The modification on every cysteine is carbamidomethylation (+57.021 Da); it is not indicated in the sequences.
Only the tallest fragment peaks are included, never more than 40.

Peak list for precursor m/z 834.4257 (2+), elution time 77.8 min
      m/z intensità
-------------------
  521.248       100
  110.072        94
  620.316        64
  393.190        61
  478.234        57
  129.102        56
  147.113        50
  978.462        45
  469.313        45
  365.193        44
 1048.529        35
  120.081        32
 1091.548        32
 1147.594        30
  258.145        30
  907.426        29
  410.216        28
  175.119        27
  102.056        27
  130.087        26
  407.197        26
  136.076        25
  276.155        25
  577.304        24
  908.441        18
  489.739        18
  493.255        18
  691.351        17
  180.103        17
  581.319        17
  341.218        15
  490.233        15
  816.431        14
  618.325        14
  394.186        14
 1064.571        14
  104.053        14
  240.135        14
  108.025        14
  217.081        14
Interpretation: (+27.99)-GLGHQVATDALVAMEK
Confidence: 0.75
Also possible: something unlisted - 0.25
Fragment assignments:
147.113: y1
276.155: y2
407.197: y3
478.234: y4
577.304: y5
1048.529: y10
1147.594: y11
393.190: b4
521.248: b5
620.316: b6
691.351: b7
907.426: b9
978.462: b10
489.739: b10 2+
1091.548: b11
129.102: y1-H2O
130.087: y1-NH3
258.145: y2-H2O
365.193: a4
493.255: a5
217.081: TD internal
102.056: imm E
104.053: imm M
110.072: imm H

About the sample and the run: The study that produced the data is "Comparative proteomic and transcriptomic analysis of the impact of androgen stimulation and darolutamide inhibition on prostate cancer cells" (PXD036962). Biological source: Homo sapiens. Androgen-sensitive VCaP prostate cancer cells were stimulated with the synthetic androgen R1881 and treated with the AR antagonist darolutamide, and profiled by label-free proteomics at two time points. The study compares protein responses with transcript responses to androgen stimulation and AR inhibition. Recorded for this sample: strain: VCaP; material: prostate cancer cell line. Protease: trypsin. Tandem mass spectra were obtained on Q Exactive Plus by means of HCD fragmentation.